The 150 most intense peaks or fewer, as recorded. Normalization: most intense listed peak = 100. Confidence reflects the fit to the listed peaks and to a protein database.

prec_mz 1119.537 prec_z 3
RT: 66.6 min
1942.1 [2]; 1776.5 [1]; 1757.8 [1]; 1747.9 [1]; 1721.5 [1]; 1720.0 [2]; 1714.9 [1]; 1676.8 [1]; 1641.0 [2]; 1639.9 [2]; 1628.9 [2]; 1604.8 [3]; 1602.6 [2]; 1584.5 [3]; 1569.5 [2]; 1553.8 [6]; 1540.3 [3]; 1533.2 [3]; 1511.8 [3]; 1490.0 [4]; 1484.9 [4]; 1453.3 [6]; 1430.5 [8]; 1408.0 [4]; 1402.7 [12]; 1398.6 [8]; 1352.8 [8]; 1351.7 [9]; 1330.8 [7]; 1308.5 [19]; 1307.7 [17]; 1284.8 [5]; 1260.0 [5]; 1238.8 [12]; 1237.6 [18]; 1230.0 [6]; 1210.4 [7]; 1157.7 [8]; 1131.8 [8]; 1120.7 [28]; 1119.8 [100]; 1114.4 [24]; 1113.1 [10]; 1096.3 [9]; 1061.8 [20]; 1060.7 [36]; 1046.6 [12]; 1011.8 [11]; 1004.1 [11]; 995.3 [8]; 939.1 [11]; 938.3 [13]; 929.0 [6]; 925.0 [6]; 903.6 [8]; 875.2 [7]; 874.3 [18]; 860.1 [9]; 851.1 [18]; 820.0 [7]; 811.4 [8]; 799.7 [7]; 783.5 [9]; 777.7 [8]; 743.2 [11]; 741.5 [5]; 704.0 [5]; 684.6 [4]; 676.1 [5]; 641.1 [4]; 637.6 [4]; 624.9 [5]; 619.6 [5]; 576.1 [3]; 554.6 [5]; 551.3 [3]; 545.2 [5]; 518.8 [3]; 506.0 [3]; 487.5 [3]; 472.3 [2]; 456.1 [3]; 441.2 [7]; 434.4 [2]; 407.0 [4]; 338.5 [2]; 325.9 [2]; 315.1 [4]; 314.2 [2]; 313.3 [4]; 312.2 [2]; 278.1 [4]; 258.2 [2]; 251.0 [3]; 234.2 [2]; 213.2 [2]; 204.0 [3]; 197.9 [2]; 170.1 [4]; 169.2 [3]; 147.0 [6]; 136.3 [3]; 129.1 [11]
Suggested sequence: RLHSLSISSDTTADSFSSLNPEEQEALYMK (90%)
Modifications: none; Elemental formula: C143H226N38O53S; Theoretical neutral mass: 3355.5878 Da; Share of listed intensity explained: 26%; Backbone bonds with an ion: 11 of 29; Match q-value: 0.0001; Stretches of unproven order: R1-H3, S4-D14, S15-F16, S18-L19, P21-E22, E23-E25, A26-L27
Identified fragments: 147.0 (y1 +K); 278.1 (y2 +M); 441.2 (y3 +Y); 313.3 (y5^2+ +AL); 1011.8 (y8 +EQE); 1237.6 (y10 +PE); 619.6 (y10^2+); 1351.7 (y11 +N); 204.0 (b3^2+ +RLH); 1484.9 (b14); 743.2 (b14^2+); 860.1 (b16^2+ +SF); 903.6 (b17^2+ +S); 1060.7 (b20^2+ +SLN); 1540.3 (b28^2+); 1553.8 (b15-18); 777.7 (b15-18^2+); 851.1 (b16-18^2+); 129.1 (a1 or y1-18); 938.3 (b18-18^2+ or b18-17^2+); 1352.8 (y11 isotope)

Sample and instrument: Taxonomy: Mus musculus. Experimental condition: strain: Swiss; material: brain synaptic membrane fraction; time: postnatal day 15; extract: immunoprecipitation, on-bead tryptic digest. Proteins were subjected to digestion with trypsin. The measurements used Orbitrap Fusion Lumos as the mass spectrometer and HCD for fragmentation. Expect fragment mass errors of up to 0.5 m/z.